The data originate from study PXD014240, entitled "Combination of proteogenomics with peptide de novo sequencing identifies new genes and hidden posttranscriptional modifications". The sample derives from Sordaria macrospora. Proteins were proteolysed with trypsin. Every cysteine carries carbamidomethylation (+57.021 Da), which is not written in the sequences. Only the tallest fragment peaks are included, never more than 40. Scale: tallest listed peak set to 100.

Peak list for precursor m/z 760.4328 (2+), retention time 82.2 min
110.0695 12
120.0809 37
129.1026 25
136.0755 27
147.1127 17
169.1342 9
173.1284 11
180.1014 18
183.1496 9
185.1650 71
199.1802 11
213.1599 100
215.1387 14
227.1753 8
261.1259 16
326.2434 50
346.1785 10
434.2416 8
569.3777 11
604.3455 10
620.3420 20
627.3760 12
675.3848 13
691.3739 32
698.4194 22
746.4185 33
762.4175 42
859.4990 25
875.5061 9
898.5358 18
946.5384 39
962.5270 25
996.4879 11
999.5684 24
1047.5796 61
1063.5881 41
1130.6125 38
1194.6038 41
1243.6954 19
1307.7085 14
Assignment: VILM[+15.9949]TSIAAGLMGVK, 0.80; VILMTSIAAGLM[+15.9949]GVK, 0.15
The site of the modification is ambiguous.
Species: Sordaria macrospora; Precursor neutral mass: 1518.851 Da
Peaks accounted for (first sequence):
m/z 129.10: y1-H2O
m/z 147.11: y1
m/z 185.17: a2
m/z 199.18: int. IL-CO
m/z 213.16: b2
m/z 227.18: int. IL
m/z 261.13: int. LM[+15.9949]
m/z 326.24: b3
m/z 434.24: y4
m/z 604.35: y6
m/z 675.38: y7
m/z 746.42: y8
m/z 859.50: y9
m/z 946.54: y10
m/z 1047.58: y11
m/z 1194.60: y12
m/z 1307.71: y13